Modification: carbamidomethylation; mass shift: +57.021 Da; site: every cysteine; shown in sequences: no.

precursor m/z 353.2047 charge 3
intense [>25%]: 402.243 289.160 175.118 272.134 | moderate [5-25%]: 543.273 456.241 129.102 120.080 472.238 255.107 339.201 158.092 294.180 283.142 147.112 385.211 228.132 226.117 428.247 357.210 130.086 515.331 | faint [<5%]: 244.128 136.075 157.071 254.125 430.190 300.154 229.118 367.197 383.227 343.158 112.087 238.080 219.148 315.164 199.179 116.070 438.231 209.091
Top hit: DKLDALINR, 0.99
Mods: none
Chemical formula: C45H80N14O15
Precursor error: -0.5 ppm
Intensity explained: 71%
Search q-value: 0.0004
Order not shown by the fragments: D1-K2
Annotation:
mz,ion
112.087,Imm-R-17
158.092,y(1)-17
175.118,y(1)
226.117,b(2)-18
228.132,int(IN)
229.118,int(LD)
244.128,b(2)
272.134,y(2)-17
289.160,y(2)
300.154,int(LDA)
339.201,b(3)-18
357.210,b(3)
402.243,y(3)
428.247,int(KLDA)
472.238,b(4)
515.331,y(4)
543.273,b(5)

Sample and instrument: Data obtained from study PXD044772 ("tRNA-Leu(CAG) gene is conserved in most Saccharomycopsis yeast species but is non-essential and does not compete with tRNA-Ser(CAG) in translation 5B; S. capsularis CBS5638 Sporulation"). The sample was obtained from Saccharomycopsis capsularis. The protein sample was treated with trypsin for digestion. Instrument used: Q Exactive. Processing: isotope clusters collapsed and converted to charge 1; other peaks left as measured.